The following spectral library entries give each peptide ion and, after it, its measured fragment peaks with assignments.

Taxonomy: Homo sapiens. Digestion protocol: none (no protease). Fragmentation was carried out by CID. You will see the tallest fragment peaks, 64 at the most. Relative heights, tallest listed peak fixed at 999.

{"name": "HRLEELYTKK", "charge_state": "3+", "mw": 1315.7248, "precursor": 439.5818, "msms": {"129.1024": [50, "y1-H2O"], "147.1129": [24, "y1"], "151.1311": 22, "166.0865": 45, "171.1129": 35, "230.1499": 38, "268.6508": [19, "b4++"], "333.1718": [62, "b5++"], "354.1716": 999, "357.1738": 24, "359.2401": 36, "375.7169": 31, "376.2548": [21, "y3"], "379.9613": 28, "380.2129": 19, "384.7207": 23, "389.7141": [85, "b6++"], "393.2163": 34, "395.8513": 43, "397.7214": 22, "401.2238": 32, "405.9002": 19, "406.7073": 18, "407.0043": 22, "414.9862": 18, "415.2227": 27, "418.2153": 49, "424.1844": 48, "424.5202": 122, "424.7496": 19, "426.6463": 20, "427.5746": 24, "427.9055": 30, "471.2451": [55, "b7++"], "483.7740": 18, "487.3008": 76, "504.6419": 63, "506.2789": 119, "512.7610": [22, "b8-H2O++"], "516.5472": 62, "516.7997": 52, "520.6265": 55, "521.3038": [27, "y4-H2O"], "521.7710": [49, "b8++"], "529.9579": 629, "536.2974": [28, "b4"], "536.8156": 38, "539.2805": 24, "539.3203": [43, "y4"], "539.7821": 69, "542.7468": 18, "547.3427": 27, "548.2963": 22, "548.7942": 23, "576.8128": [47, "b9-H2O++"], "585.8181": [95, "b9++"], "586.3682": 29, "594.8231": 80, "665.3373": [48, "b5"], "707.3371": 180, "778.4240": [54, "b6"], "941.4857": [60, "b7"], "1024.5200": [34, "b8-H2O"], "1042.5305": [35, "b8"]}}
Conf.: 99%

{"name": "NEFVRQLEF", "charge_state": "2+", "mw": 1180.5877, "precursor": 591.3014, "msms": {"178.2482": 25, "188.0707": 49, "205.0974": 37, "226.0824": [33, "b2-H2O"], "231.1127": 45, "243.1342": [25, "internal LE"], "244.0930": [84, "b2"], "260.1607": 78, "277.1184": [178, "y2-H2O"], "292.1293": 97, "295.1290": [61, "y2"], "355.1251": 52, "391.1614": [173, "b3"], "430.2426": 32, "444.2415": [44, "b7++"], "462.2720": 76, "480.2322": 61, "486.2511": 31, "489.2390": 87, "490.2304": [125, "b4"], "491.2409": 41, "493.0167": 35, "494.0299": 24, "494.7644": 116, "498.2926": 64, "499.7568": [222, "b8-H2O++"], "500.2504": [277, "b8-NH3++"], "506.2394": 27, "508.7620": [999, "b8++"], "518.2861": 43, "533.2703": 35, "536.2717": [31, "y4"], "540.2465": 24, "573.2697": 96, "573.7709": 100, "574.2626": 28, "625.2955": 48, "646.3318": [63, "b5"], "655.3209": 34, "677.4020": 41, "684.4059": 72, "692.3735": [271, "y5"], "696.3475": 55, "726.3448": 25, "732.4062": 25, "773.4349": [87, "y6-H2O"], "774.3798": 52, "791.4457": [139, "y6"], "809.4320": 85, "873.4125": 151, "887.4747": [479, "b7"], "890.4376": 41, "904.4846": 44, "917.4489": 26, "922.4802": 258, "924.4587": 75, "938.5110": [293, "y7"], "960.4435": 115, "976.4960": 40, "980.3898": 26, "999.4974": [32, "b8-NH3"], "1008.5183": 31, "1016.5178": [293, "b8"], "1035.5643": 211}}
Conf.: 99%

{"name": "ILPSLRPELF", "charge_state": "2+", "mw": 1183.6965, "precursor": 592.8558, "msms": {"178.2483": 11, "188.0706": 17, "199.1808": [28, "a2"], "205.0974": 16, "227.1755": [28, "b2"], "249.1601": 21, "277.1545": 20, "318.1270": 24, "355.0701": 80, "397.2318": 22, "408.2901": 17, "425.2888": 18, "426.3007": 47, "433.2587": 32, "451.2697": 82, "470.7679": [21, "y8-H2O++"], "479.7719": [999, "y8++"], "490.2390": 27, "505.2667": [47, "y4"], "510.3169": [21, "b9++"], "515.3079": 12, "519.2040": 12, "526.8035": 13, "527.3074": [21, "y9-H2O++"], "535.7764": 11, "536.2773": 11, "548.3353": 10, "549.8020": 12, "556.2675": 34, "568.2465": 11, "570.7168": 29, "571.2095": 11, "574.2780": 80, "575.3549": 18, "637.2594": 36, "661.3663": [24, "y5"], "679.3430": 11, "680.4460": [41, "b6"], "774.4562": [11, "y6"], "780.4408": 17, "793.4591": 12, "794.3693": 18, "831.4871": 10, "849.4631": 11, "861.4863": [12, "y7"], "866.3894": 18, "867.4736": 40, "907.4537": 48, "909.4665": 21, "958.5368": [243, "y8"], "978.4702": 20, "979.4726": 102}}
Conf.: 99%